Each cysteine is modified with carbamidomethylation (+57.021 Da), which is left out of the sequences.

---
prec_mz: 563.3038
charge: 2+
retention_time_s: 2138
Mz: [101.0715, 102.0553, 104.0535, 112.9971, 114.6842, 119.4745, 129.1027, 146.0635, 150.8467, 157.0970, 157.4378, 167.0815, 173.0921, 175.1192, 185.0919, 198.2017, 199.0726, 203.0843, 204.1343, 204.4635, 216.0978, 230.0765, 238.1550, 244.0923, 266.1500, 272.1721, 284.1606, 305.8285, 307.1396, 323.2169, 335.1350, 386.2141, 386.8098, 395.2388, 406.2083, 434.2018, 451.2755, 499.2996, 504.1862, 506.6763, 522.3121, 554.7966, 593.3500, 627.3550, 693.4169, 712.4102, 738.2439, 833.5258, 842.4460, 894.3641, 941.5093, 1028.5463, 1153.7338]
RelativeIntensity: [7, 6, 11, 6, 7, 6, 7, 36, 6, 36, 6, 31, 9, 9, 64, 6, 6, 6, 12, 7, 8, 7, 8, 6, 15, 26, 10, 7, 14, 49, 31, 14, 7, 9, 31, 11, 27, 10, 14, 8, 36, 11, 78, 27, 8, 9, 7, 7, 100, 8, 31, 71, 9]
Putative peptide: PSVSQQINPR (prob. 0.99)
PTMs: none | Precursor error: -0.7 ppm | Intensity explained: 47% | Cleavages seen: 8 of 9 | Source protein: HAUS augmin-like complex subunit 3 (HAUS3, Q68CZ6) | Residues the ladder does not order: S4-Q5
Identified fragments:
ion	m/z
y7	842.4460
y9	1028.5463
b2	185.0919
a2	157.0970
y8	941.5093
b2-H2O	167.0815
y5	627.3550
y2	272.1721
b3-H2O	266.1500
y3	386.2141
precursor-NH3++	554.7966
b3	284.1606
y4	499.2996
y1	175.1192
SQ internal	216.0978
imm(Q)	101.0715

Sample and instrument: The biological material was derived from Homo sapiens. Conditions of this sample: material: cells; strain: 143B.TK- and its rho0 derivative (mixed); method: SILAC labelling, Q Exactive; silac mix: rho0 cells versus parental 143B.TK- cells. Fragmented by HCD.